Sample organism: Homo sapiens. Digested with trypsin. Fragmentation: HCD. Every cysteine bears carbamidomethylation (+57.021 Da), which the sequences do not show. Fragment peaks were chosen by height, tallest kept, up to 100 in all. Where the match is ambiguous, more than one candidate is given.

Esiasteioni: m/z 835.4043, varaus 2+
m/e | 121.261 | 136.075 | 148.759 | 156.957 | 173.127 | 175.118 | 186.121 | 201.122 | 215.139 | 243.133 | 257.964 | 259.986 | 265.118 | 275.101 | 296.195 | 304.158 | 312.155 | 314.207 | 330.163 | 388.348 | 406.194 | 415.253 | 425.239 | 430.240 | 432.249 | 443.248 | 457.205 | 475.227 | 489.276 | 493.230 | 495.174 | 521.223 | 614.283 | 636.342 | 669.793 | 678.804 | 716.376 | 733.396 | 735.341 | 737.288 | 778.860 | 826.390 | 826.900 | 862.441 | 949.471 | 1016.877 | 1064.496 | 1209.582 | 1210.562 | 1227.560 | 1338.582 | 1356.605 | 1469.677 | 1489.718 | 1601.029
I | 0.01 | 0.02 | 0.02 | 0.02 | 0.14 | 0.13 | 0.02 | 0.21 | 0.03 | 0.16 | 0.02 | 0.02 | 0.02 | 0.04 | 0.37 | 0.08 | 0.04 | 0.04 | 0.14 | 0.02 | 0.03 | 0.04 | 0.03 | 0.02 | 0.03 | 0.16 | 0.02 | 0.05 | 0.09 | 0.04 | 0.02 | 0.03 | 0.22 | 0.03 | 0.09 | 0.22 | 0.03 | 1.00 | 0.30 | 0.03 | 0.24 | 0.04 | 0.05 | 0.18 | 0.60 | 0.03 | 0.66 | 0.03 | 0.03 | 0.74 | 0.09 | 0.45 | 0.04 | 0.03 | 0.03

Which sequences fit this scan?
LSIEYDSEPFGKER, 0.99

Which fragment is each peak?
136.075 (imm(Y)), 173.127 (a2), 175.118 (y1), 186.121 (internal GK), 201.122 (b2), 215.139 (internal IE-CO), 243.133 (internal IE), 296.195 (b3-H2O), 304.158 (y2), 312.155 (internal SIE-H2O), 314.207 (b3), 330.163 (internal SIE), 406.194 (internal IEY), 415.253 (a4), 425.239 (b4-H2O), 430.240 (internal PFGK), 432.249 (y3), 443.248 (b4), 489.276 (y4), 493.230 (internal SIEY), 495.174 (internal EYDS), 521.223 (internal IEYD), 614.283 (y10^2), 636.342 (y5), 669.793 (y11-H2O^2), 678.804 (y11^2), 716.376 (y6-NH3), 733.396 (y6), 735.341 (y12^2), 778.860 (y13^2), 826.390 (prec-H2O^2), 862.441 (y7), 949.471 (y8), 1064.496 (y9), 1227.560 (y10), 1338.582 (y11-H2O), 1356.605 (y11), 1469.677 (y12)

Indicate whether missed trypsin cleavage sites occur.
The sequence shows 1: after K12.

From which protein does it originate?
Cryptochrome-1 (CRY1, Q16526), residues 96 to 109.